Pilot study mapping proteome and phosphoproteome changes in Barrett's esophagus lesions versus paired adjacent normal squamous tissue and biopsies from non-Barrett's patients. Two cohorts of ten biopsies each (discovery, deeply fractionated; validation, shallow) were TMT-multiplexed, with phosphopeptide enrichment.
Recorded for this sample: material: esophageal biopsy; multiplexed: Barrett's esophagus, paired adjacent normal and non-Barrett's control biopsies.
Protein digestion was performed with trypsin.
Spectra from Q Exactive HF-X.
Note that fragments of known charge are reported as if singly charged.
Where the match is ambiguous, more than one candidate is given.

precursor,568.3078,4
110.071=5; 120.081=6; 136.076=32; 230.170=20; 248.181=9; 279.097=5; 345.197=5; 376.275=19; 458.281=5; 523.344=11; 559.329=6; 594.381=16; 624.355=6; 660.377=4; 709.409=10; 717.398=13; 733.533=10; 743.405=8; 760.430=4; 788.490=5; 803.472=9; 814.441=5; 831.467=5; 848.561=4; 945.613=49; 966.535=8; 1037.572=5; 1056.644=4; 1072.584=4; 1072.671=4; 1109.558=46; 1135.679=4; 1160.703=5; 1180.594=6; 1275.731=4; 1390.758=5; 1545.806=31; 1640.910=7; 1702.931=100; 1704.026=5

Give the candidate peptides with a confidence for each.
1. (tmt)-DLTTGYDDSQPDK(tmt)K(tmt), 99%

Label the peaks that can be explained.
imm(Y) = 136.08, tag ion = 230.17, b1 = 345.20, y1 = 376.28, b2 = 458.28, b3 = 559.33, b4 = 660.38, b5 = 717.40, y2 = 733.53, y3 = 848.56, y4 = 945.61, y5-NH3 = 1056.64, y6 = 1160.70, y7 = 1275.73, y8 = 1390.76

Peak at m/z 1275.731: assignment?
The peak at m/z 1275.731 is assigned to y7, which represents the last 7 residues (DSQPDKK), charge 1+.